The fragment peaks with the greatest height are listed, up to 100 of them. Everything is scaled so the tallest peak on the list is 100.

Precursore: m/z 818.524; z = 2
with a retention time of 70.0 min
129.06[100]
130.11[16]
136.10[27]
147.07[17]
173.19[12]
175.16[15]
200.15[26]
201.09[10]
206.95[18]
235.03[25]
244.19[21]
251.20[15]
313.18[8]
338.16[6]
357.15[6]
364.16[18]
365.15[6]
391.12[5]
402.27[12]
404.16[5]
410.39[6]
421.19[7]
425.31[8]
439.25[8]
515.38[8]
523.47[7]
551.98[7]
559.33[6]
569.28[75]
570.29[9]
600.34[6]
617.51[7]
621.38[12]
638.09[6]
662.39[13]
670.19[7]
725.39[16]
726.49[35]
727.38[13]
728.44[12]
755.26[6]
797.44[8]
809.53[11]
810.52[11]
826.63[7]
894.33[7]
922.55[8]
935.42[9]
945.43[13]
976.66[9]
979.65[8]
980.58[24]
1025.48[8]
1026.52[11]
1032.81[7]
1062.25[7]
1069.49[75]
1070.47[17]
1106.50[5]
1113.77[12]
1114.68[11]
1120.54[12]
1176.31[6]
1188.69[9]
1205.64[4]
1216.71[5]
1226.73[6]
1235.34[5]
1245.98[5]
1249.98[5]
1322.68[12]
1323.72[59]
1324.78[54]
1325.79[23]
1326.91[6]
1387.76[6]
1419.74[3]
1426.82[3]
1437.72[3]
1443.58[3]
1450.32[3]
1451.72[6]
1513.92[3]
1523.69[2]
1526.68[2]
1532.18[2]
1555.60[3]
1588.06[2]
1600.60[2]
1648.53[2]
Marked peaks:
y1	147.07
y4	402.27
y5	515.38
y7	725.39
y8	826.63
y10	1026.52
y11	1113.77
y12	1226.73
y13	1323.72
y13 2+	662.39
y14	1451.72
y14 2+	726.49
b3	313.18
b4	410.39
b5	523.47
b8	810.52
y1-H2O	129.06
y2-H2O	200.15
y9-NH3	922.55
b9-NH3	894.33
b12-H2O	1216.71
a10	980.58
y13 isotope	1324.78
ID: LAKPLSSLTPLILAAK - outside chance or IAKPLSSLTPLILAAK - outside chance or IAKPLSSLTPLIIAAK - outside chance or LAKPLSSLTPLIIAAK - outside chance
Mass alone cannot separate the I and L versions.
Measured neutral mass: 1635.033 Da

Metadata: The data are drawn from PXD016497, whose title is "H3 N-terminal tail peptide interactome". The sample was prepared from Xenopus laevis. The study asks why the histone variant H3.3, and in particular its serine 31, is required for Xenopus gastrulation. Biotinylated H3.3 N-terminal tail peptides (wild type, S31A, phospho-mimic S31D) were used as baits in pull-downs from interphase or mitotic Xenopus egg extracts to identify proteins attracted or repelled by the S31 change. Sample conditions: material: egg extract; extract: biotinylated H3.3 N-terminal tail peptide pull-down, streptavidin beads. The protease used was trypsin. Instrument: Orbitrap Fusion (fragmentation by HCD). MS2 resolution: low (0.5 m/z tolerance).